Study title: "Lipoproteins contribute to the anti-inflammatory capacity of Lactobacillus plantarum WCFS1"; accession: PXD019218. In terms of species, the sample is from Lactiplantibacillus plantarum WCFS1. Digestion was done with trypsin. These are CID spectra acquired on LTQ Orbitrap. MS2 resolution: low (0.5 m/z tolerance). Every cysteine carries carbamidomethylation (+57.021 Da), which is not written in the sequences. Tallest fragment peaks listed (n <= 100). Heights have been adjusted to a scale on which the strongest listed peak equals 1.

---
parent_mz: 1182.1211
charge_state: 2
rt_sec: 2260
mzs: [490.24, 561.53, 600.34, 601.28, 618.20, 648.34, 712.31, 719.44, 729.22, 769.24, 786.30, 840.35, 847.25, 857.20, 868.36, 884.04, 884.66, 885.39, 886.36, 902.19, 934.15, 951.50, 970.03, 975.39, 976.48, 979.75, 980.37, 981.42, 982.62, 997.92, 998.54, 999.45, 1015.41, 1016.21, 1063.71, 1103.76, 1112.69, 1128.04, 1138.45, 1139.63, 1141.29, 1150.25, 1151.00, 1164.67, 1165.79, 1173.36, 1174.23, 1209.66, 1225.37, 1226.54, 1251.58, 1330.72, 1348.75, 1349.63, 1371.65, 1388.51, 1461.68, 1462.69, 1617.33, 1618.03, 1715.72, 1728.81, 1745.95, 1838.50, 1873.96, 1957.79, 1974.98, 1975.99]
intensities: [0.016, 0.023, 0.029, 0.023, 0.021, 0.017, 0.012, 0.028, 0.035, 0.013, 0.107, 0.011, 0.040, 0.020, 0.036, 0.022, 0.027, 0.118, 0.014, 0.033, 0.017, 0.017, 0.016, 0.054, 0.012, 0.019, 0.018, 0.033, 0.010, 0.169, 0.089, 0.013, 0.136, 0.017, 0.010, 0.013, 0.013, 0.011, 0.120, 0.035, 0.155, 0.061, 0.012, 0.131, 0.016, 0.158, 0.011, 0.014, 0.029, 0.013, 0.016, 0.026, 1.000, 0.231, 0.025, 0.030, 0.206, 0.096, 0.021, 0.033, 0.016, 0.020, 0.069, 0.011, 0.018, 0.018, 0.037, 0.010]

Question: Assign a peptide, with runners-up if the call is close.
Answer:
- QLM(ox)NDQGVIPIYQQASATLTR, good, 90%

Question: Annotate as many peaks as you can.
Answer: 490.24 is y4; 600.34 is b5-H2O; 618.20 is b5; 719.44 is y7; 729.22 is b6-NH3; 786.30 is b7-NH3; 847.25 is y8; 885.39 is b8-NH3; 886.36 is b8-NH3 iso1; 902.19 is b8; 975.39 is y9; 976.48 is y9 iso1; 998.54 is b9-NH3; 999.45 is b9-NH3 iso1; 1015.41 is b9; 1016.21 is b9 iso1; 1138.45 is y10; 1139.63 is y10 iso1; 1225.37 is b11; 1226.54 is b11 iso1; 1330.72 is y12-H2O; 1348.75 is y12; 1349.63 is y12 iso1; 1371.65 is b12-NH3; 1388.51 is b12; 1461.68 is y13; 1462.69 is y13 iso1; 1618.03 is y15; 1728.81 is y16-NH3; 1745.95 is y16

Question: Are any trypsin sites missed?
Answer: None.

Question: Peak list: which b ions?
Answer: b5, b8, b9, b11 and b12.

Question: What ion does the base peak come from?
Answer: m/z 1348.75 corresponds to y12, i.e. the last 12 residues (PIYQQASATLTR), charge 1+.